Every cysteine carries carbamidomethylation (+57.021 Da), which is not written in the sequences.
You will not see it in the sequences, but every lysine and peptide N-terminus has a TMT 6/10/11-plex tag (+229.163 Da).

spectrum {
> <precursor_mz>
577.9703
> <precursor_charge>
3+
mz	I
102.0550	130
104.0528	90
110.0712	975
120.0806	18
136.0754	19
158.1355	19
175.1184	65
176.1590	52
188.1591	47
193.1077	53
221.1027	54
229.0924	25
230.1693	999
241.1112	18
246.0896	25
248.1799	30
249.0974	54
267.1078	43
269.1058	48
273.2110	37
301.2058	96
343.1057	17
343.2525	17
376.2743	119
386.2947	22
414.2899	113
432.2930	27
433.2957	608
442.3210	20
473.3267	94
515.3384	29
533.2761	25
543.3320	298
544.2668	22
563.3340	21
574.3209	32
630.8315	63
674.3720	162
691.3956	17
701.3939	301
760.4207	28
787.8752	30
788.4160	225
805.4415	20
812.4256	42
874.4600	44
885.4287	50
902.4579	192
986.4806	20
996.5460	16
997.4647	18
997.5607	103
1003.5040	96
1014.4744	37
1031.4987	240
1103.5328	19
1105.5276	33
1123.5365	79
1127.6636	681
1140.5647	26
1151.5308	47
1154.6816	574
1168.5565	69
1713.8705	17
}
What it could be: {"ALEMNNEHMGK": 0.99}
Elemental formula: C67[13C]8H124N18[15N]2O22S2 | Error: +2.4 ppm | Protein's organism: Nematostella vectensis | Measured neutral mass: 1730.889 Da | Order not fixed by the main ion series: none
Fragment annotation: 230.17: intact tag, 110.07: immonium H, 433.30: y2, 701.39: y4, 543.33: b3, 1031.50: b7, 788.42: b5, 902.46: b6, 674.37: b4, 102.06: immonium E, 376.27: y1, 414.29: b2, 1003.50: a7, 301.21: b1, 104.05: immonium M, 1168.56: b8, 249.10: int. EH-18, 885.43: b6-17, 269.11: int. HM, 1151.53: b8-17, 874.46: a6, 267.11: int. EH, 812.43: y5-18, 1014.47: b7-17, 273.21: a1, 515.34: a3, 760.42: a5, 1140.56: a8, 246.09: int. MN, 229.09: int. NN, 386.29: a2, 241.11: int. HM-28

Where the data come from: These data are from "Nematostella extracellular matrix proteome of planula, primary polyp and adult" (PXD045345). Species of origin: Nematostella vectensis. Sample details: material: decellularized mesoglea (extracellular matrix). The protease used was trypsin. The mass spectrometer used for acquisition was Q Exactive.